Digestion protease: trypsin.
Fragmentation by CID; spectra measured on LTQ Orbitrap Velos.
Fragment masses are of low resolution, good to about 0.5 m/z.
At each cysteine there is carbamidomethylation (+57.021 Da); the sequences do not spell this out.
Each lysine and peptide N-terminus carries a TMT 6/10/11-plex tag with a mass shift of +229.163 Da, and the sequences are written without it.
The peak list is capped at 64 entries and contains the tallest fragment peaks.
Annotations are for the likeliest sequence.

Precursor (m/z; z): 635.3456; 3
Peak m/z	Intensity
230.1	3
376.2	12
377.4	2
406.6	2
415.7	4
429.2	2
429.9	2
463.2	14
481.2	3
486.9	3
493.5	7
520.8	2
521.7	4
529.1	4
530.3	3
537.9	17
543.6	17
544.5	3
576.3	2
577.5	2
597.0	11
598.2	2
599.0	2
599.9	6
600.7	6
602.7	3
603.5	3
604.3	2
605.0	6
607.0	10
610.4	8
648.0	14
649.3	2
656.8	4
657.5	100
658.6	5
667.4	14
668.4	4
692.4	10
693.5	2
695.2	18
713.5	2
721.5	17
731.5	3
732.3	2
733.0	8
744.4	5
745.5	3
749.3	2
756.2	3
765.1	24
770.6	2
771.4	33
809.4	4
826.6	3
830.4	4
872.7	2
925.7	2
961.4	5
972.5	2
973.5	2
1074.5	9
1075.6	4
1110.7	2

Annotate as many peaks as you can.
376.2 = y1, 377.4 = y1 iso1, 415.7 = y5++, 463.2 = y2, 481.2 = b7++, 537.9 = b8++, 607.0 = y9++, 610.4 = y3, 648.0 = b10++, 649.3 = y4-H2O, 667.4 = y4, 668.4 = y4 iso1, 692.4 = b4, 693.5 = b4 iso1, 721.5 = b11++, 765.1 = b12++, 771.4 = b5-H2O, 830.4 = y5, 961.4 = b7, 1074.5 = b8, 1075.6 = b8 iso1

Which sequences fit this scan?
1. FSDIPDGIYGFSK (very high)